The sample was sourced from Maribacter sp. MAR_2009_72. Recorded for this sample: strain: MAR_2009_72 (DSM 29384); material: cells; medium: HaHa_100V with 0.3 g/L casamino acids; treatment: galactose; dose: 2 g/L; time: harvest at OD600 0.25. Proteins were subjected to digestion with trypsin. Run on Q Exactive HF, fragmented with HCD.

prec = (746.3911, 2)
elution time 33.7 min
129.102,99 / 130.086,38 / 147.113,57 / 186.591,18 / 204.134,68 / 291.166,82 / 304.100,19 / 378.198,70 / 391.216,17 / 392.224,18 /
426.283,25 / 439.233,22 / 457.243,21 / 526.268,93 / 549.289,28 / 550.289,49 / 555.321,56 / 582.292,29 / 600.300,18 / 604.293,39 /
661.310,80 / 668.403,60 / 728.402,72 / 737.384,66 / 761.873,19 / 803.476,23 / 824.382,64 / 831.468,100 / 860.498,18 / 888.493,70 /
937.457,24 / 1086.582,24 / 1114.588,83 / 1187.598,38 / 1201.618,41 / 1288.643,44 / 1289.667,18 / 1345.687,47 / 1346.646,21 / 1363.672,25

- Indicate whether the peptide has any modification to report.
  None to report.

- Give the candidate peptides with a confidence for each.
  GRVIEIYGPESSGK - 99%

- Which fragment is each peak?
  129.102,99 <y1-H2O> / 130.086,38 <y1-NH3> / 147.113,57 <y1> / 186.591,18 <none> / 204.134,68 <y2> / 291.166,82 <y3> / 304.100,19 <none> / 378.198,70 <y4> / 391.216,17 <none> / 392.224,18 <none> /
426.283,25 <b4> / 439.233,22 <none> / 457.243,21 <none> / 526.268,93 <none> / 549.289,28 <b10-NH3^2> / 550.289,49 <none> / 555.321,56 <b5> / 582.292,29 <none> / 600.300,18 <none> / 604.293,39 <y6> /
661.310,80 <y7> / 668.403,60 <b6> / 728.402,72 <none> / 737.384,66 <precursor-H2O^2> / 761.873,19 <none> / 803.476,23 <a7> / 824.382,64 <y8> / 831.468,100 <b7> / 860.498,18 <a8> / 888.493,70 <b8> /
937.457,24 <y9> / 1086.582,24 <none> / 1114.588,83 <b10> / 1187.598,38 <none> / 1201.618,41 <b11> / 1288.643,44 <b12> / 1289.667,18 <none> / 1345.687,47 <b13> / 1346.646,21 <none> / 1363.672,25 <none>

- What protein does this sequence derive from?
  Protein RecA (recA, A0A1H4LBG6, Maribacter dokdonensis), residues 61 to 74 (other genes whose proteins hold it: 1).